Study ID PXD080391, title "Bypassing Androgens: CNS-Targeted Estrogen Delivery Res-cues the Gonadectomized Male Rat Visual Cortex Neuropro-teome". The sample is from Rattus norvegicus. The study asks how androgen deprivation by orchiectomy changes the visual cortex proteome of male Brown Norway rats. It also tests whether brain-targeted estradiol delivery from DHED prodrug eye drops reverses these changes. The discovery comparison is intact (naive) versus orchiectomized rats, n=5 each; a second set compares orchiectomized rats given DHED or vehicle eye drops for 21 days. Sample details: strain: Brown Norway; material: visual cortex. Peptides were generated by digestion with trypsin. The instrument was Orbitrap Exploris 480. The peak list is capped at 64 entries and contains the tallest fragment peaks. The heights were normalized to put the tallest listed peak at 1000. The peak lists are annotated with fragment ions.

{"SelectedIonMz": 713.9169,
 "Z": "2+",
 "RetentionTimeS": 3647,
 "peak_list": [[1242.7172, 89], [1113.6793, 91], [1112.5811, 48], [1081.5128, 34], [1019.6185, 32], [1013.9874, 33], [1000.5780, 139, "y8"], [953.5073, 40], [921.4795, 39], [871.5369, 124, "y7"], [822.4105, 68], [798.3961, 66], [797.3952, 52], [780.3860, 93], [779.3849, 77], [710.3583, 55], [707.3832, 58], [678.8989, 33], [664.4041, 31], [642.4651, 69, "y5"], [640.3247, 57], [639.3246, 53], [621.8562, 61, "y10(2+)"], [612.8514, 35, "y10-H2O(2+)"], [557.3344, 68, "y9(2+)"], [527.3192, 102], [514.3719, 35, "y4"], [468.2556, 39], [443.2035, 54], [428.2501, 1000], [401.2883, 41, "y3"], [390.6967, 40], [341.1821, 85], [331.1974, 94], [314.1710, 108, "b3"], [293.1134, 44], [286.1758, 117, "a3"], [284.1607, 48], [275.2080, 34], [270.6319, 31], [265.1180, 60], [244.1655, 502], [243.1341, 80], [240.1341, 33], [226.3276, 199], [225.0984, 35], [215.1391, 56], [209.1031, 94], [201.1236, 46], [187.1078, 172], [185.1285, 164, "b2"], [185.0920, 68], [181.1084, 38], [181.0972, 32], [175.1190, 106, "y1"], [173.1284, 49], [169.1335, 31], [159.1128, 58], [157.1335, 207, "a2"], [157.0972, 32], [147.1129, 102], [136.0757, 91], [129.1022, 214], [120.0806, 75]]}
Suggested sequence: ALELENDKLLLR (0.99)
Formula: C63H111N17O20
Calculated monoisotopic mass: 1425.8191 Da
Mass error: +0.1 ppm
Explained intensity: 21%
Cleavages seen: 8 of 11
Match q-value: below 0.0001
Source protein: Lamin B2 (Lmnb2, D3ZLC1)
Protein positions: 62-73
Protein's organism: Rattus norvegicus
Measured neutral mass: 1425.819 Da
Order not shown by the fragments: A1-L2, N6-D7
Probable co-eluting peptide: HAFSPVASVESASGEVLHSPK [z=3] - 147.11 (y1), 209.10 (b2), 244.17 (y2), 331.20 (y3), 443.20 (b4), 468.26 (y4), 639.32 (b6), 710.36 (b7), 797.40 (b8), 953.51 (y9)